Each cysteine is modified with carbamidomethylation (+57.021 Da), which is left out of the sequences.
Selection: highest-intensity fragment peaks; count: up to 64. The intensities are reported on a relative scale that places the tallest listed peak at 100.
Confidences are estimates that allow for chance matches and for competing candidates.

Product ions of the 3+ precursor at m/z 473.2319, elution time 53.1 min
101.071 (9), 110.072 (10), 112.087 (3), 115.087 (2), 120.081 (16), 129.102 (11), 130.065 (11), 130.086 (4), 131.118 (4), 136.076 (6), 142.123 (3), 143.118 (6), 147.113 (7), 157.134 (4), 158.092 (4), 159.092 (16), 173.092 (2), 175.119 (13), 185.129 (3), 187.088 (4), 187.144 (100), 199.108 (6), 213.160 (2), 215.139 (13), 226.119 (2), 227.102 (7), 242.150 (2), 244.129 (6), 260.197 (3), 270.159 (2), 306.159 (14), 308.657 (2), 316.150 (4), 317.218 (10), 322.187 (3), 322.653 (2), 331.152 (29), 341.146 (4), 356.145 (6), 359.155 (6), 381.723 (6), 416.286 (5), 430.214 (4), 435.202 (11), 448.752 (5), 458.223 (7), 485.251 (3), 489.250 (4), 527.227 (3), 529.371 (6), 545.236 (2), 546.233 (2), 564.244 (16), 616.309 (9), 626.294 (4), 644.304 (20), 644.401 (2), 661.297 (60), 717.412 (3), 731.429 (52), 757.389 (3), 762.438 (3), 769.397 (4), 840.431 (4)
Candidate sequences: {"KDDVWIPEEMR": "99%"}
Modified residues: none; Bonds covered: 9 of 10; Taxon: Myxococcus xanthus; Measured neutral mass: 1416.674 Da; Order taken from the database: K1-D2
Assignments:
y1	175.119
y2	306.159
y3	435.202
y4	564.244
y5	661.297
y5^2+	331.152
b2	244.129
b3	359.155
b4	458.223
b5	644.304
b5^2+	322.653
b6	757.389
y1-17	158.092
y4-18	546.233
b2-18	226.119
b2-17	227.102
b3-18	341.146
b5-18	626.294
a5	616.309
internal PEE	356.145
immonium R-17	112.087
immonium W	159.092

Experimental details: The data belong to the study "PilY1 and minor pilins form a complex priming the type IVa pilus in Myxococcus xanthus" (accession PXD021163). In terms of species, the sample is from Myxococcus xanthus DK 1622. Experimental condition: strain: DK1622 derivative. Digested with trypsin. Spectrometer: Q Exactive.